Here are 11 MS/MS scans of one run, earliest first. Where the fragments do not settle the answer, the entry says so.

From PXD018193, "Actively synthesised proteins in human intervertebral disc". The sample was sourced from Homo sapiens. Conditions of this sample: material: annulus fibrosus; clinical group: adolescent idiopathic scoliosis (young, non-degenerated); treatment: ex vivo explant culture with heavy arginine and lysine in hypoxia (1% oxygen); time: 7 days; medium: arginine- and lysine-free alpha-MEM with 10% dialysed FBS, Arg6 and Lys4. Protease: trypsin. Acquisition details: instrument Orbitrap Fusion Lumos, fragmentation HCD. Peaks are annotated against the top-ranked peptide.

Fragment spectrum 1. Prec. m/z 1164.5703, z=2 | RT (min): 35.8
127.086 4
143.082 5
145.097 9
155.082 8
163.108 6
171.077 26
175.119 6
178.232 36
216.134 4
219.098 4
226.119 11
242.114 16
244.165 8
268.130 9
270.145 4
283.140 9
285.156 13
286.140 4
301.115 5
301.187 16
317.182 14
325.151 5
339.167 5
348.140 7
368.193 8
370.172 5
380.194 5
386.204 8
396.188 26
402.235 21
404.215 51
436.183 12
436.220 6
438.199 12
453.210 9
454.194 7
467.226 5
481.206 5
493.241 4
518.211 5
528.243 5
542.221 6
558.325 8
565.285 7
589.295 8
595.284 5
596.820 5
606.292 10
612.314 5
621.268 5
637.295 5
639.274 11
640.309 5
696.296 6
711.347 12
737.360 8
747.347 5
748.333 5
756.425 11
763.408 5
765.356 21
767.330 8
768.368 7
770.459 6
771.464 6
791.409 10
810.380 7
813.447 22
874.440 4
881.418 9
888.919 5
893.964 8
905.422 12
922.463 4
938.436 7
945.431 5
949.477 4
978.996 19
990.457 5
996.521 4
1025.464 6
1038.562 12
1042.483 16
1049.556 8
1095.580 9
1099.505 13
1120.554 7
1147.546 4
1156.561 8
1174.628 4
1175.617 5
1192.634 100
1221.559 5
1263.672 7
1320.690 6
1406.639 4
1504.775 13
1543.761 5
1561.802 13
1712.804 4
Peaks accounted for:
y2 244.165
y3 301.187
y4 402.235
y6 558.325
y8 756.425
y9 813.447
y11 1038.562
y12 1095.580
y13 1192.634
y13++ 596.820
y14 1263.672
y15 1320.690
y17 1504.775
y18 1561.802
y20++ 893.964
y21++ 922.463
y22++ 978.996
b4 301.115
b7 542.221
b8 639.274
b9 767.330
y13-H2O 1174.628
y13-NH3 1175.617
b8-H2O 621.268
int(GAP) 226.119
int(GAP[Oxidation]) 242.114
int(P[Oxidation]GP) 268.130
int(GPQ) 283.140
int(AP[Oxidation]GP) 339.167
int(QGPS) 370.172
int(PQGP) 380.194
int(P[Oxidation]GPQ) 396.188
int(P[Oxidation]GPQG) 453.210
int(PQGPS) 467.226
Proposed peptides:
  GDAGAP[Oxidation]GPQGPSGAPGPQGPTGVTGPK [more likely than not, 75%]
Precursor neutral mass: 2327.126 Da

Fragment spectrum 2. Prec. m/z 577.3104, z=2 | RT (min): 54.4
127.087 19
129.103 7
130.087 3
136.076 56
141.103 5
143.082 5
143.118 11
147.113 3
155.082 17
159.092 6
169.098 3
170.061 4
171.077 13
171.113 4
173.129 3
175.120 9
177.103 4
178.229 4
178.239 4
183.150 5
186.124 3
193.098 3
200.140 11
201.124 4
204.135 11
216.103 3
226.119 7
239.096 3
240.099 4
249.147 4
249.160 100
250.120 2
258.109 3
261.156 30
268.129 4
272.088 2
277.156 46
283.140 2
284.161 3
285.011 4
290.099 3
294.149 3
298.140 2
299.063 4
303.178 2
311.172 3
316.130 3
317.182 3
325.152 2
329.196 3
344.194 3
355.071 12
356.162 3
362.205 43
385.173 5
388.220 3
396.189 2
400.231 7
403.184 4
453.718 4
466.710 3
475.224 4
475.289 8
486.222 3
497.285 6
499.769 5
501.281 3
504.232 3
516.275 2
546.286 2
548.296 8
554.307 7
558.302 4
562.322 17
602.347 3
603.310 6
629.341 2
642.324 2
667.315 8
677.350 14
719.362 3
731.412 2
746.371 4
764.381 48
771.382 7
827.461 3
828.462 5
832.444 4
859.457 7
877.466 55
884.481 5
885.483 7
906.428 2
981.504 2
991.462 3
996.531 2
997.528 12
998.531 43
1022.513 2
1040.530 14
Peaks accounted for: none made
Proposed peptides: no confident match
Precursor neutral mass: 1152.606 Da

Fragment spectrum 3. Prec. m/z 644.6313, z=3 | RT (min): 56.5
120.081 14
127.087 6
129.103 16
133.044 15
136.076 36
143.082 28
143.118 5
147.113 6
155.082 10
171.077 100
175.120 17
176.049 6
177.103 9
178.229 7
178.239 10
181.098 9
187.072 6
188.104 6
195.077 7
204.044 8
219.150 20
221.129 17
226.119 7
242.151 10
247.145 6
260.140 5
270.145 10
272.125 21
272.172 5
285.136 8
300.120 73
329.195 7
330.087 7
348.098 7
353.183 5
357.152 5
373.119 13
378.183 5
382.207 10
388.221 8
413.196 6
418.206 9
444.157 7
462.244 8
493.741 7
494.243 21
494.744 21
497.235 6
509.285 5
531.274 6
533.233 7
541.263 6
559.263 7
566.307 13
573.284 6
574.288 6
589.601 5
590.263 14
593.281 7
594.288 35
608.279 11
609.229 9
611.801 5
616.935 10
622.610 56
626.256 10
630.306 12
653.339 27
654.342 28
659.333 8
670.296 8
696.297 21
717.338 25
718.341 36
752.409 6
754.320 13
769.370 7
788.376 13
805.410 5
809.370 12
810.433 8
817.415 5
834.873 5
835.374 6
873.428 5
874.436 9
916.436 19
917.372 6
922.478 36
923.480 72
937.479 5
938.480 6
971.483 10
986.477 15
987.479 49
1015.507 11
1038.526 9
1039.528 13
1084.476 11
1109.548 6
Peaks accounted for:
y3 382.207
y4 497.235
y5 594.288
y6 754.320
b2 247.145
b4 531.274
b5 659.333
b6 788.376
b7 916.436
b8 1015.507
a2 219.150
imm. F 120.081
imm. C(cam) 133.044
imm. Y 136.076
Proposed peptides:
  FVFHQEQVYC[Carbamidomethyl]PDC[Carbamidomethyl]AK[Label:2H(4)] [almost certain, 98%]
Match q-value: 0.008; Precursor neutral mass: 1930.872 Da; Order not fixed by the main ion series: F1-V2, F3-H4, C13-K15

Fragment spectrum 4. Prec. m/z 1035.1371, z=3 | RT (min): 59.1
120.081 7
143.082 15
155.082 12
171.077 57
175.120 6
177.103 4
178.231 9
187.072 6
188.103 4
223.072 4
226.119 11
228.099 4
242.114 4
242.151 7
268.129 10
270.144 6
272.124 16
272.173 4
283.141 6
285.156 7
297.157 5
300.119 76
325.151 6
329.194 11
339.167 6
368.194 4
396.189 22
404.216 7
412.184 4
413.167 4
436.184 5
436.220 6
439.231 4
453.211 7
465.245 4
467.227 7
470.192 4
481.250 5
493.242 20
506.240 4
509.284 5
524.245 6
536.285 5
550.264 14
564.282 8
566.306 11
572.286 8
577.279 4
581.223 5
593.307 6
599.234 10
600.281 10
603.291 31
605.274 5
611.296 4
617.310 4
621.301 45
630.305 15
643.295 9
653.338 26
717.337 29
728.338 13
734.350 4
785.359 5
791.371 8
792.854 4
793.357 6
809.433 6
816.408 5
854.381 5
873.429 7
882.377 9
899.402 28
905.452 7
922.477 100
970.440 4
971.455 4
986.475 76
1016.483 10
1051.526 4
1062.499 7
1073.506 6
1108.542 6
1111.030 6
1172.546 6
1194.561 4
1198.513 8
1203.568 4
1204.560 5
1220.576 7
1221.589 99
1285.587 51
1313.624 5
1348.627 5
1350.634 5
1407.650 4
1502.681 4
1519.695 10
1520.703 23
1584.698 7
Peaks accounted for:
y1 175.120
y2 272.173
y3 329.194
y6 630.305
y7 717.337
y8 816.408
y9 873.429
y10 986.475
y12 1172.546
y13 1285.587
y13++ 643.295
y16 1584.698
y16++ 792.854
b2 155.082
b3 268.129
b4 325.151
b6 493.242
b7 550.264
b8 621.301
b9 734.350
b10 791.371
b12 1016.483
b13 1073.506
b14 1220.576
b15 1348.627
b17 1519.695
y5-CH4SO 509.284
y6-CH4SO 566.306
y7-CH4SO 653.338
y9-CH4SO 809.433
y10-CH4SO 922.477
y11-CH4SO 1051.526
y12-CH4SO 1108.542
y13-CH4SO 1221.589
y13-CH4SO++ 611.296
y14-CH4SO 1350.634
y15-CH4SO 1407.650
y16-CH4SO 1520.703
b8-H2O 603.291
b17-NH3 1502.681
a4 297.157
a6 465.245
a8 593.307
int(GPA) 226.119
int(GAP[Oxidation]) 242.114
int(P[Oxidation]GV) 270.144
int(GPQ) 283.141
int(P[Oxidation]GE) 300.119
int(P[Oxidation]GPA) 339.167
int(P[Oxidation]GPQ) 396.189
int(P[Oxidation]GEP[Oxidation]) 413.167
int(PP[Oxidation]GPA) 436.220
int(P[Oxidation]GPQG) 453.211
int(P[Oxidation]GPAGA) 467.227
int(P[Oxidation]GEP[Oxidation]G) 470.192
int(P[Oxidation]GEP[Oxidation]GE) 599.234
int(P[Oxidation]GPQGF) 600.281
imm. F 120.081
y16++ isotope 793.357
Proposed peptides:
  GPP[Oxidation]GPAGAP[Oxidation]GPQGFQGNP[Oxidation]GEP[Oxidation]GEP[Oxidation]GVSGPM[Oxidation]GPR [more likely than not, 70%]
Precursor neutral mass: 3102.389 Da

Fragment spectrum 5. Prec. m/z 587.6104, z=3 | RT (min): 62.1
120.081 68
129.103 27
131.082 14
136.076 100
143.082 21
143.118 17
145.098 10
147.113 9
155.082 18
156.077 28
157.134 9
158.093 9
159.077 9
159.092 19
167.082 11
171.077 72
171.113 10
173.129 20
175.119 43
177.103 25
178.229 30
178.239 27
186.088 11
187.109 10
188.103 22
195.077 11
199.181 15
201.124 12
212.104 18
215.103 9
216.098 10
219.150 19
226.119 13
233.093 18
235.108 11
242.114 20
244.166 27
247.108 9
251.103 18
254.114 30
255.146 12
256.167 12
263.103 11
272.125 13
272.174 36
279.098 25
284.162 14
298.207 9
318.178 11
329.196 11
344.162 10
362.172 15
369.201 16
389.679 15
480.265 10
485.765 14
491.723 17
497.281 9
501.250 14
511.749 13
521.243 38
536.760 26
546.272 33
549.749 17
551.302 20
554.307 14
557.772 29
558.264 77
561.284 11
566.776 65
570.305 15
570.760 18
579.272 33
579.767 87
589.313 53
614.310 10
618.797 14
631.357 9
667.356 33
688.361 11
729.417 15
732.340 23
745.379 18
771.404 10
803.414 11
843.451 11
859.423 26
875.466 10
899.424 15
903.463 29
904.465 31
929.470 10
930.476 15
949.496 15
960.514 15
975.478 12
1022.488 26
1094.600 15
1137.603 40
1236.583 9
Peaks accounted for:
y4 480.265
y5 551.302
y6 688.361
y7 745.379
y8 859.423
y9 1022.488
y9++ 511.749
y10++ 561.284
y11 1236.583
y11++ 618.797
b2 279.098
a2 251.103
imm. F 120.081
imm. Y 136.076
Proposed peptides:
  YDFVDVYNGHANGQR[Label:13C(6)] [almost certain, 98%]
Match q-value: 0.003; Taxon: Homo sapiens; Precursor neutral mass: 1759.809 Da; Order not fixed by the main ion series: Y1-D2, F3-V4, N12-R15

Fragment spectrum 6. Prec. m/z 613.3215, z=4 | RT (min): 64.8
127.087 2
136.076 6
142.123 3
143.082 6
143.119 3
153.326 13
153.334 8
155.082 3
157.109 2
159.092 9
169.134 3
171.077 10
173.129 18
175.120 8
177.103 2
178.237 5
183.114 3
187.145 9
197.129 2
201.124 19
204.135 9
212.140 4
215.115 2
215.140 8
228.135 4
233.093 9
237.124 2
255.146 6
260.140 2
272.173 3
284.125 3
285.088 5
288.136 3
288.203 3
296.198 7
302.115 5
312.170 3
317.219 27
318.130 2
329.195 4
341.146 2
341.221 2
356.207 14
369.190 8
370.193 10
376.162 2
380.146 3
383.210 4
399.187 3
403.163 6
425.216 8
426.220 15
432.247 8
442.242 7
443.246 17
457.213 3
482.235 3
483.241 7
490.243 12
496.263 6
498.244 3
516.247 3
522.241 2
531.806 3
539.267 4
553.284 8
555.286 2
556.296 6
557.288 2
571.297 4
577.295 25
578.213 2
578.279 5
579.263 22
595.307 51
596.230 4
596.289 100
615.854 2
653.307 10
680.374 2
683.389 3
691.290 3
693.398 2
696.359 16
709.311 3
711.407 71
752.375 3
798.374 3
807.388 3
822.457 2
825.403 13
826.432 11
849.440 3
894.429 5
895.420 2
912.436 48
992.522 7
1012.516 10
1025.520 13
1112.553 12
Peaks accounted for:
y1 175.120
y3 490.243
y4 653.307
y5 752.375
y6++ 425.216
b2 228.135
b3 341.221
b10++ 531.806
b12++ 615.854
b13++ 680.374
y1-H2O 157.109
y2-NH3 376.162
imm. Y 136.076
imm. W 159.092
Proposed peptides:
  INLAKPRPGDPAEANGPVYPW[Dioxidation]R [about even, 40%]
Precursor neutral mass: 2449.257 Da

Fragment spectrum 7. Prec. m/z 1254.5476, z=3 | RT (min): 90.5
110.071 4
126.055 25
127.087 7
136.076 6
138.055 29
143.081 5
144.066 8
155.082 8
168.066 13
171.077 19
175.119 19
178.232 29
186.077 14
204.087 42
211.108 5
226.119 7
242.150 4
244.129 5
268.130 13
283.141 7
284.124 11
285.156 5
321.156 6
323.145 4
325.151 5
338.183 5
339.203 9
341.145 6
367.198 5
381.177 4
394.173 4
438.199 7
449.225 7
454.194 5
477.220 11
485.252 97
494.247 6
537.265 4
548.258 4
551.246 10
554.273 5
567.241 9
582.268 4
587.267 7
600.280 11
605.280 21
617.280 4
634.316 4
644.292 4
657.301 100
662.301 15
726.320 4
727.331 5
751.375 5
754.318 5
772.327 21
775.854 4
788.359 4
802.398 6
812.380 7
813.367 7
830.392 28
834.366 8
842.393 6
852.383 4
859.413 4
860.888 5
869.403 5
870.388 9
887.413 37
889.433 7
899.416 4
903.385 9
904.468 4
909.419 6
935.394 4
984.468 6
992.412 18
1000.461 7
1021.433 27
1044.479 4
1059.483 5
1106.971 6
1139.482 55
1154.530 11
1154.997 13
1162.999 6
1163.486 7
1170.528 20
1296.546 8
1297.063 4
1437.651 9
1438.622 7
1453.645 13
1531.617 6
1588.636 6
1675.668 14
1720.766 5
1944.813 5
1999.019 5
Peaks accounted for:
y1 175.119
y2 338.183
y3 485.252
y4 600.280
y5 657.301
y6 772.327
y7 935.394
y8 992.412
y9 1139.482
y13 1531.617
y14 1588.636
y15 1675.668
y18 1944.813
y19++ 1021.433
y22++ 1154.997
y25++ 1296.546
b2 155.082
b3 283.141
b5 477.220
b6 605.280
b7 662.301
b9 830.392
b10 887.413
b11 1000.461
b13 1170.528
b16 1453.645
b16++ 727.331
b17++ 775.854
b19 1720.766
b19++ 860.888
b20++ 909.419
y2-NH3 321.156
y4-H2O 582.268
y6-H2O 754.318
b6-H2O 587.267
b7-H2O 644.292
b7-NH3++ 323.145
b9-H2O 812.380
b9-NH3 813.367
b10-H2O 869.403
b10-NH3 870.388
b12-H2O++ 548.258
b19-NH3++ 852.383
a2 127.087
a5 449.225
a9 802.398
a10 859.413
int(GP[Oxidation]-CO) 143.081
int(GP[Oxidation]) 171.077
int(PP[Oxidation]) 211.108
int(PQ) 226.119
int(GVS) 244.129
int(P[Oxidation]GP) 268.130
int(GP[Oxidation]P[Oxidation]) 284.124
int(GPP[Oxidation]G) 325.151
int(GP[Oxidation]P[Oxidation]G) 341.145
int(PP[Oxidation]GV) 367.198
int(P[Oxidation]P[Oxidation]GP) 381.177
int(P[Oxidation]GPP[Oxidation]G) 438.199
int(P[Oxidation]GP[Oxidation]P[Oxidation]G) 454.194
int(P[Oxidation]GPP[Oxidation]GV) 537.265
int(P[Oxidation]GP[Oxidation]P[Oxidation]GP) 551.246
int(P[Oxidation]P[Oxidation]GP[Oxidation]P[Oxidation]G) 567.241
imm. H 110.071
imm. Y 136.076
Proposed peptides:
  GPQGHQGPAGP[Oxidation]P[Oxidation]GP[Oxidation]P[Oxidation]GPP[Oxidation]GPP[Oxidation]GVSGGGYDFGYDGDFYR [more likely than not, 70%]
Precursor neutral mass: 3760.621 Da

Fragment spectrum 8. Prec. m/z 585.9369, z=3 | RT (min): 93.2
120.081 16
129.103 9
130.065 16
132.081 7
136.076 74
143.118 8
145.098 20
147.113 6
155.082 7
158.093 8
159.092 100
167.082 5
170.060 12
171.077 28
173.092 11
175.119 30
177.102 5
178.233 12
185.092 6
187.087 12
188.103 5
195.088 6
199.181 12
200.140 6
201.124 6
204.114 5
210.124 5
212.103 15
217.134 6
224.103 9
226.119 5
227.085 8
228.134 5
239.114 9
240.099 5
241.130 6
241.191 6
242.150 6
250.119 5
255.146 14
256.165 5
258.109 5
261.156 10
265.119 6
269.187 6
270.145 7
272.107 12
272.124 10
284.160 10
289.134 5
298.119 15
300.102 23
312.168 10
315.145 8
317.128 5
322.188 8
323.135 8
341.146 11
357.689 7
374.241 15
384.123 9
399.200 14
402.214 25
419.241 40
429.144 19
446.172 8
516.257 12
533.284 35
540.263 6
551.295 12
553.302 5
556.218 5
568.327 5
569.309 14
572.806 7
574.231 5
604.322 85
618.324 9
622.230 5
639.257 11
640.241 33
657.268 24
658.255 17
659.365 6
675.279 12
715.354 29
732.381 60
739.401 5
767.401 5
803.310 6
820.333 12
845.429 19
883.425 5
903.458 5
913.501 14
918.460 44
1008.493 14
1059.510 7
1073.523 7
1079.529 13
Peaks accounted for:
y1 175.119
y2 322.188
y3 419.241
y3++ 210.124
y4 533.284
y5 604.322
y6 732.381
y7 918.460
b2 317.128
b3 446.172
b4 574.231
b5 675.279
y3-NH3 402.214
y4-NH3 516.257
y6-NH3 715.354
b2-NH3 300.102
b3-NH3 429.144
b4-H2O 556.218
b5-H2O 657.268
b5-NH3 658.255
b6-H2O 820.333
a1 158.093
a2 289.134
int(NP) 212.103
int(EQ-H2O) 240.099
int(EQ) 258.109
int(TY) 265.119
int(WQ) 315.145
imm. F 120.081
imm. Y 136.076
imm. W 159.092
Proposed peptides:
  [Carbamidomethyl]-QMEQTYWQANPFR [about even, 55%]
  QM[Carbamidomethyl]EQTYWQANPFR [less likely, 15%]
Precursor neutral mass: 1754.789 Da

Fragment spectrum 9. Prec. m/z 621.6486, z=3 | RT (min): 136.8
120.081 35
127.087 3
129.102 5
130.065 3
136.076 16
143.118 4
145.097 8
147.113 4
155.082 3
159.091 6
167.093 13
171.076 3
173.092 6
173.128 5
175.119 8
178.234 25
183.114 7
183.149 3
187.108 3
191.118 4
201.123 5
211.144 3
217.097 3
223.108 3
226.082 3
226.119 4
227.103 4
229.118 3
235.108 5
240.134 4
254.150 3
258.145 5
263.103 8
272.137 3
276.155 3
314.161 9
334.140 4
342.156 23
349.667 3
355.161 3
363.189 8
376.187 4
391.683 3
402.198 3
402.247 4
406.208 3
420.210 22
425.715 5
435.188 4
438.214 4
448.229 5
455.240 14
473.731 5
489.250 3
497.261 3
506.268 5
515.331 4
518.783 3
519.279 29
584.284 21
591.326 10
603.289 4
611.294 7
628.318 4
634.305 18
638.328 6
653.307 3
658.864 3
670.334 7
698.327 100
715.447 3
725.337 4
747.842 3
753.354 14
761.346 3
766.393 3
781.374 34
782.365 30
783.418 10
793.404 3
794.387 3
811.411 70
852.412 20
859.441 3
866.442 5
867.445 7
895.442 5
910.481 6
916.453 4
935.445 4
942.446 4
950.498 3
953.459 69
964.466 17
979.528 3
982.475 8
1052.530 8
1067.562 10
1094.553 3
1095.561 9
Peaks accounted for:
y1 147.113
y2 276.155
y3 363.189
y4 420.210
y5 519.279
y6 634.305
y7 781.374
y8 852.412
y9 953.459
y10 1052.530
b2 342.156
b3 455.240
b4 584.284
b5 698.327
b5++ 349.667
b6 811.411
b6++ 406.208
b7 910.481
b8++ 506.268
y1-H2O 129.102
y2-H2O 258.145
y3-H2O++ 173.092
y4-H2O 402.198
y9-H2O 935.445
b6-H2O 793.404
b8-H2O++ 497.261
a1 167.093
a2 314.161
a5 670.334
a6 783.418
int(VT-CO) 173.128
int(VT-H2O) 183.114
int(VT) 201.123
int(FD-CO) 235.108
int(FD) 263.103
int(AFD) 334.140
int(TAFD) 435.188
imm. F 120.081
Proposed peptides:
  [Carbamidomethyl]-HFLENLVTAFDVGSEK [about even, 55%]
  H[Carbamidomethyl]FLENLVTAFDVGSEK [less likely, 20%]
Precursor neutral mass: 1861.924 Da

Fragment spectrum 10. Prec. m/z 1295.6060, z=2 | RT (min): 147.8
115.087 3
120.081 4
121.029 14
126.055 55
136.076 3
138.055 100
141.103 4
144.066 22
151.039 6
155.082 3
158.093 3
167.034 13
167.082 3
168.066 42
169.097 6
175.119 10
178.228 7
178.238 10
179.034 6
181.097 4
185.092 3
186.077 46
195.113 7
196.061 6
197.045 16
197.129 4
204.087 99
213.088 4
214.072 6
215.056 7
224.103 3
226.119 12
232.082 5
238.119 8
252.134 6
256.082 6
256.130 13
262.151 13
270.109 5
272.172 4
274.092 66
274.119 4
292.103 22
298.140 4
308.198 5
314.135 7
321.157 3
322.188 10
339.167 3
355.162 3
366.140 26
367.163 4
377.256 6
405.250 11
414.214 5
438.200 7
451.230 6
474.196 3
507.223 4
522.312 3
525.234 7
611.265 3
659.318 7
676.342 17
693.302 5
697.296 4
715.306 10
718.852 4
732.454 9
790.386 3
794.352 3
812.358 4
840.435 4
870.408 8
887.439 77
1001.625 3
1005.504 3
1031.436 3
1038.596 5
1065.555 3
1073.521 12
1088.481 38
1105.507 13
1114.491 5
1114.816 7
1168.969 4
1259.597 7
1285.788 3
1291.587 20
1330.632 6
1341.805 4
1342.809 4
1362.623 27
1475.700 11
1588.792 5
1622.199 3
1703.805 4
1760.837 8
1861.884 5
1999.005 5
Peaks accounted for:
y1 175.119
y2 322.188
y3 451.230
y5 676.342
y6 790.386
y7 887.439
y8 1105.507
y9 1291.587
y10 1362.623
y11 1475.700
y12 1588.792
y13 1703.805
y14 1760.837
y15 1861.884
y1-NH3 158.093
y5-NH3 659.318
y7-NH3 870.408
y8-NH3 1088.481
b3-H2O 270.109
b4-H2O 367.163
b5-H2O 438.200
b6-H2O 525.234
b8-H2O 812.358
int(GTP-H2O) 238.119
int(GTP) 256.130
int(PQE) 355.162
imm. F 120.081
Proposed peptides:
  EGTPASWTGDLLAWW[Dioxidation]PNPQEFR [highly likely, 85%]
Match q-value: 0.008; Taxon: Homo sapiens; Precursor neutral mass: 2589.197 Da; Order not fixed by the main ion series: E1-W7, P18-Q19

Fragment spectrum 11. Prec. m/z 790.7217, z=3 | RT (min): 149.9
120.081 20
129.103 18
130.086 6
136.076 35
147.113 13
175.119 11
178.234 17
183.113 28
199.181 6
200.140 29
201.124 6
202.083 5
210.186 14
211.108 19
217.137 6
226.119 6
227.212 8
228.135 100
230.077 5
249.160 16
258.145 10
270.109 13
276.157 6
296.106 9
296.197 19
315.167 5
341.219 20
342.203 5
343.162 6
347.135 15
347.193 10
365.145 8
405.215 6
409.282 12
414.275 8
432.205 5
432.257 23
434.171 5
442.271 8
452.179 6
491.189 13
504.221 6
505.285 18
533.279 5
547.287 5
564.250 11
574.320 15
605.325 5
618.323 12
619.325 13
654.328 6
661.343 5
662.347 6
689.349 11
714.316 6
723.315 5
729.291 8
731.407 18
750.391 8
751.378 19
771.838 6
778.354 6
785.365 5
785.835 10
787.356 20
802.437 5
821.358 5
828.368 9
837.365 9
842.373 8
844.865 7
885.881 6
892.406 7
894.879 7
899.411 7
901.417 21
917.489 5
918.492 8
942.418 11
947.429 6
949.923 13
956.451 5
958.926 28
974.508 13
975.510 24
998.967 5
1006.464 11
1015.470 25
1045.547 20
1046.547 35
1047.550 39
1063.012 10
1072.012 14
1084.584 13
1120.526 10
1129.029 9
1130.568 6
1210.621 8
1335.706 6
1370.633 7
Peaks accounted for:
y1 147.113
y2 276.157
y3 347.193
y5 574.320
y6 689.349
y7 802.437
y10 1130.568
y13++ 787.356
y14++ 844.865
y15++ 901.417
y16++ 958.926
y17++ 1015.470
y18++ 1072.012
y19++ 1129.029
b2 228.135
b3 341.219
y1-H2O 129.103
y1-NH3 130.086
y2-H2O 258.145
y4-H2O 442.271
y13-H2O++ 778.354
y15-H2O++ 892.406
y16-H2O++ 949.923
y17-H2O++ 1006.464
y18-H2O++ 1063.012
y19-NH3++ 1120.526
b2-NH3 211.108
a2 200.140
int(LLD) 342.203
int(LDN) 343.162
imm. Y 136.076
Proposed peptides:
  LNLLDLDYELAEQLDNIAEK and a calcium ion in place of two protons (+37.947 Da), position not fixed by the fragments [highly likely, 90%]
Taxon: Homo sapiens; Precursor neutral mass: 2369.143 Da